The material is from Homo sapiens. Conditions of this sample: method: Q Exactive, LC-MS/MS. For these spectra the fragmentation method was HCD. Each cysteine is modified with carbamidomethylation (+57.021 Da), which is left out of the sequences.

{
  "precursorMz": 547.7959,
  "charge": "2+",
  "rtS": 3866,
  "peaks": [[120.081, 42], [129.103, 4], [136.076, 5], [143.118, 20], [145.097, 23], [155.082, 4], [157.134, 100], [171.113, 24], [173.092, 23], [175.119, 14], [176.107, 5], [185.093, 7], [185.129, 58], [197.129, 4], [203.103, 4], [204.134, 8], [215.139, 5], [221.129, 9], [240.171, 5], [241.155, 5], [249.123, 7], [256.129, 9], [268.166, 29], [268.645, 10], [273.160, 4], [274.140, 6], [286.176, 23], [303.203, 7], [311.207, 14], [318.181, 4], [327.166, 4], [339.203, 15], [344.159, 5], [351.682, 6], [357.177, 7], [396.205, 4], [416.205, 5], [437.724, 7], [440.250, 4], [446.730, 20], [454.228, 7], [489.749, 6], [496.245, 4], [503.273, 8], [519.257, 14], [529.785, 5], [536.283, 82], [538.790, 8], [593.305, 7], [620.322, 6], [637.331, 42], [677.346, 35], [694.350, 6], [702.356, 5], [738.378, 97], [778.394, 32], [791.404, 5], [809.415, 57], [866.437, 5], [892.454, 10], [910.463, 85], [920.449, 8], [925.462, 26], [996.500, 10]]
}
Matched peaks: 175.119: y1 +R, 536.283: y4 +PYT, 637.331: y5 +T, 738.378: y6 +T, 809.415: y7 +A, 910.463: y8 +T, 185.129: b2 +AL, 286.176: b3 +T, 519.257: y4-NH3, 791.404: y7-H2O, 396.205: y7-H2O++, 892.454: y8-H2O, 446.730: y8-H2O++, 503.273: y9-H2O++, 268.166: b3-H2O, 339.203: b4-H2O, 440.250: b5-H2O, 157.134: a2, 538.790: p-H2O++, 145.097: int. TA-CO, 155.082: int. TA-H2O, 173.092: int. TA, 185.093: int. TT-H2O, 197.129: int. LT-H2O, 203.103: int. TT, 215.139: int. LT, 256.129: int. TAT-H2O, 274.140: int. TAT, 136.076: immonium Y
Best candidate: ALTATTPYTR, almost certain, 99%
PTMs: none | Formula: C48H79N13O16 | Calculated monoisotopic mass: 1093.5768 Da | Precursor mass error: +0.4 ppm | Matched intensity: 68% | Protein match: D-beta-hydroxybutyrate dehydrogenase, mitochondrial (BDH1, Q02338) | Protein's organism: Homo sapiens | Measured neutral mass: 1093.577 Da